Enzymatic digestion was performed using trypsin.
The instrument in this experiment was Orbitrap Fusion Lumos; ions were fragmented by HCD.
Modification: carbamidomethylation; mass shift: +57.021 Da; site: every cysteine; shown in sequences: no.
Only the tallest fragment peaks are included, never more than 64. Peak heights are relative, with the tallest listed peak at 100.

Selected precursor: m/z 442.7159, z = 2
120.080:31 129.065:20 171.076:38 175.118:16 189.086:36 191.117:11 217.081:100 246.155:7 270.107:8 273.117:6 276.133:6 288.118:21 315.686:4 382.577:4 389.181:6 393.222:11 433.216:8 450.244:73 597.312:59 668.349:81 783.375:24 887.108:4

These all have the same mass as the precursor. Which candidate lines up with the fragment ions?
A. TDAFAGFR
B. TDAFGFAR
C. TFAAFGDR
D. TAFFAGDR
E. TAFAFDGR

B - TDAFGFAR. Matched b and y ions per candidate: 7 for A, 9 for B, 2 for C, 2 for D and 2 for E.

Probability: 99%
Fragment ions: Imm-F (120.080), y1 (175.118), a2 (189.086), b2 (217.081), y2 (246.155), b3-H2O (270.107), internal-AFG (276.133), b3 (288.118), y3 (393.222), y4-NH3 (433.216), y4 (450.244), y5 (597.312), y6 (668.349), y7 (783.375)